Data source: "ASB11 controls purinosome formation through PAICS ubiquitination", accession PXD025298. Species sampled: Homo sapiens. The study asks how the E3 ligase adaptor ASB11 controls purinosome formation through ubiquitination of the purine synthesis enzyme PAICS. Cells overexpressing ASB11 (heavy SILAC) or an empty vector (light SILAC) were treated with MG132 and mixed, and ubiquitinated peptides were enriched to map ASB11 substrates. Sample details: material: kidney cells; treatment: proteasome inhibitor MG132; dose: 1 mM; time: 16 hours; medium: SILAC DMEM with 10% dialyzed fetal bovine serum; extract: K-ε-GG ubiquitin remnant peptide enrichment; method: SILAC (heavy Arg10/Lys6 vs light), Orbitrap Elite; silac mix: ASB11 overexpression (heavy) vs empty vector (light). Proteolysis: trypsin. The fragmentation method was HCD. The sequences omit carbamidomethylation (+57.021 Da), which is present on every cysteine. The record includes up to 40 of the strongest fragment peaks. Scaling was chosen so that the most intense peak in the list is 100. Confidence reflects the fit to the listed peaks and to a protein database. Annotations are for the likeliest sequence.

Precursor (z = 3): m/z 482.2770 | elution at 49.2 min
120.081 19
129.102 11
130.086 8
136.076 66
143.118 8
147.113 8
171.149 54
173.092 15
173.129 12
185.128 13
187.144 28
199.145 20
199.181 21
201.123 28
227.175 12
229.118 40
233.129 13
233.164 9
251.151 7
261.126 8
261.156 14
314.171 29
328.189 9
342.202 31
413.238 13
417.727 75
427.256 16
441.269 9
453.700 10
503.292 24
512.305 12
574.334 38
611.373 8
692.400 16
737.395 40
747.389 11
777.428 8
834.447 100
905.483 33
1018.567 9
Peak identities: y1-H2O = 129.10, y1-NH3 = 130.09, imm. Y = 136.08, y1 = 147.11, a2 = 171.15, internal LA = 185.13, b2 = 199.15, internal LL-CO = 199.18, internal DL-CO = 201.12, internal LL = 227.18, internal DL = 229.12, internal PY-CO = 233.13, internal PY = 261.13, y3 = 261.16, b3 = 314.17, internal VDL = 328.19, internal DLL = 342.20, internal DLLA = 413.24, y7 2+ = 417.73, b4 = 427.26, internal VDLL = 441.27, y4 = 503.29, y5 = 574.33, b6 = 611.37, y6 = 737.40, y7 = 834.45, y8 = 905.48, y9 = 1018.57
Shortlist: {"VVDLLAPYAK(+114.04)GGK": "99%"}
Elemental formula: C66H109N17O19
Error: +0.4 ppm
Share of listed intensity explained: 83%
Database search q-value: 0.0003
Source protein: ATP synthase F(1) complex subunit beta, mitochondrial (ATP5F1B, P06576)
Residues: 189-201
Neutral mass: 1443.809 Da
Order not shown by the fragments: none